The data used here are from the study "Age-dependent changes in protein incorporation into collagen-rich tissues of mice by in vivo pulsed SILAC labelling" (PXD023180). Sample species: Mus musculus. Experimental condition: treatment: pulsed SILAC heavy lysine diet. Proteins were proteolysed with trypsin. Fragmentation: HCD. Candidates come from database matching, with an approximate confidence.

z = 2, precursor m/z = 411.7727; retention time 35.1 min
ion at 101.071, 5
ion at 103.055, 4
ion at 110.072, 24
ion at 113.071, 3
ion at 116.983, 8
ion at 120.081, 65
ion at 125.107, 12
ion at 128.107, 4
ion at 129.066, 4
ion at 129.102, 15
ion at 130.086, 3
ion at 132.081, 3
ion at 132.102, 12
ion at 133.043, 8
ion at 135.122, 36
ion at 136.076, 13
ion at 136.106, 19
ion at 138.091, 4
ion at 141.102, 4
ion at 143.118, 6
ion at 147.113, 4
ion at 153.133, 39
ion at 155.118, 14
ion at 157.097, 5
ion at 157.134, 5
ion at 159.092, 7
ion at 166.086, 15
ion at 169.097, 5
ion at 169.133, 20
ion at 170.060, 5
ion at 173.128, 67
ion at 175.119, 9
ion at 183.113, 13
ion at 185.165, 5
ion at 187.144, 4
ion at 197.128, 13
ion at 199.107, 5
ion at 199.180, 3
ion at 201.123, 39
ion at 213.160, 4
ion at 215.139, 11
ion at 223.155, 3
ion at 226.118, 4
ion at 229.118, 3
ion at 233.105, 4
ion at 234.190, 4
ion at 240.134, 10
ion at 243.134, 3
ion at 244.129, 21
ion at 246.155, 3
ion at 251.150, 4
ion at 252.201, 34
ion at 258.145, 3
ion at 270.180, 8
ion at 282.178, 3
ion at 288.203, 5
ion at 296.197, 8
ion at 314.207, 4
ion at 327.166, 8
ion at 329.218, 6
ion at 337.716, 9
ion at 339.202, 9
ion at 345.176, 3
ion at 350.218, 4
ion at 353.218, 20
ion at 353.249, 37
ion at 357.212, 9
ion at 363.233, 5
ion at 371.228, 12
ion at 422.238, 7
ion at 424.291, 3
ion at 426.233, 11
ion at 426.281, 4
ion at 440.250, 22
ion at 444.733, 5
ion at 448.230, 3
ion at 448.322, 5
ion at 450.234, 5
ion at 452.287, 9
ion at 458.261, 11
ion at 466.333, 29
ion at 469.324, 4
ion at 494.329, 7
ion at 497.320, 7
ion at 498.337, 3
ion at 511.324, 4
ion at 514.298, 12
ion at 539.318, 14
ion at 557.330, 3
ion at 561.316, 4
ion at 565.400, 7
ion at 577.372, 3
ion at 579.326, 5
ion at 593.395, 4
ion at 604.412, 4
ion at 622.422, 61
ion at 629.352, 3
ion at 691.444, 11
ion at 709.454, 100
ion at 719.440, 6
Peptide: LSGVLTVK[Label:13C(6)]
Match confidence: 0.99
Mods: a heavy SILAC label on K8
Elemental formula: C31[13C]6H69N9O11
Backbone bonds with an ion: 7 of 7
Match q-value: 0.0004
Organism: Mus musculus
Observed mass: 821.531 Da
Residues the ladder does not order: none
Ion assignments: {"y7": 709.454, "a2": 173.128, "y6": 622.422, "y1": 153.133, "b2": 201.123, "y3": 353.249, "y1-18": 135.122, "y2": 252.201, "y4": 466.333, "internal SGV": 244.129, "y1-17": 136.106, "internal GV-28": 129.102, "b2-18": 183.113, "internal LT-18": 197.128, "internal GVLT": 371.228, "internal LT": 215.139, "y7-18": 691.444, "b3-18": 240.134, "b5-18": 452.287, "b4": 357.212, "b4-18": 339.202, "internal GVL": 270.180, "internal VLT-18": 296.197, "y5": 565.400, "a4": 329.218, "y4-18": 448.322, "internal VL-28": 185.165, "internal GV": 157.097, "y6-18": 604.412, "internal VL": 213.160, "y2-18": 234.190, "internal SGV-18": 226.118, "internal LT-28": 187.144, "internal VLT": 314.207, "b3": 258.145}